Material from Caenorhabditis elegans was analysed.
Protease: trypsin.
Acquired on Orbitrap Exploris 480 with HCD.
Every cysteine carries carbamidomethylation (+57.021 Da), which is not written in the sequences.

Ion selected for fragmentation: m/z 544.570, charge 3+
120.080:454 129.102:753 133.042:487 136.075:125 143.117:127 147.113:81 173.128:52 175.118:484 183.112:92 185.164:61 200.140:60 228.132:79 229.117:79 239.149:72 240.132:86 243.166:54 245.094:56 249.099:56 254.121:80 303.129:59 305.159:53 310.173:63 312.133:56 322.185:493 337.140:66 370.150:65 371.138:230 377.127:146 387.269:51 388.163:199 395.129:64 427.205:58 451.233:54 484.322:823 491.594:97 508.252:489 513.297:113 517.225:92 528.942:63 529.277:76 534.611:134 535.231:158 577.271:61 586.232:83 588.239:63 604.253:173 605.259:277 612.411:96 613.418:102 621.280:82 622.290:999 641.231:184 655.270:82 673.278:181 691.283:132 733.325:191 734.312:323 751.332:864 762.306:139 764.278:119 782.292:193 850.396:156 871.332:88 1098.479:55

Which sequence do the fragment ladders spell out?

The precursor at m/z 544.570 with charge 3+ has a neutral mass of 1630.688 Da.

Here is the y series, read from the C-terminus and starting from water plus a proton (19.018):
y1 175.118: +156.100 = R
y2 322.185: +147.067 = F
y3 451.233: +129.048 = E
y4 508.252: +57.019 = G
y5 622.290: +114.038 = N
y6 751.332: +129.042 = E
y7 850.396: +99.064 = V
The gap from the last y ion to the whole peptide (MH+) is 781.30, which corresponds to a gap (residues unknown)

From a start of one proton (1.007), the b ions read from the N-terminal end:
b2 228.132: +227.125 = a gap (could be A + R, or L/I + N, or Q + V, in either order)
b3 388.163: +160.031 = C(+57.02)
b4 535.231: +147.068 = F
b6 782.292: +247.061 = a gap (could be C(+57.02) + S, in either order)

These singly charged ions give only part of the sequence: [gap 227.125]CF[gap 247.061]VENGEFR.

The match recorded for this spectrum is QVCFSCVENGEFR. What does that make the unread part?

The gap of 227.125 is QV, calculated 227.127.
The gap of 247.061 is SC(cam), calculated 247.063.
Calculated mass 1630.687 Da; observed 1630.688 Da.

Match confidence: firm, 99%
Identified fragments:
| m/z | ion |
|---|---|
| 622.290 | y5 |
| 751.332 | y6 |
| 322.185 | y2 |
| 508.252 | y4 |
| 133.042 | imm. C(cam) |
| 175.118 | y1 |
| 120.080 | imm. F |
| 734.312 | y6-NH3 |
| 605.259 | y5-NH3 |
| 371.138 | b3-NH3 |
| 388.163 | b3 |
| 782.292 | b6 |
| 733.325 | y6-H2O |
| 604.253 | b5-H2O |
| 535.231 | b4 |
| 850.396 | y7 |
| 764.278 | b6-H2O |
| 517.225 | b4-H2O |
| 229.117 | int VE |
| 228.132 | b2 |
| 370.150 | b3-H2O |
| 200.140 | a2 |
| 451.233 | y3 |
| 305.159 | y2-NH3 |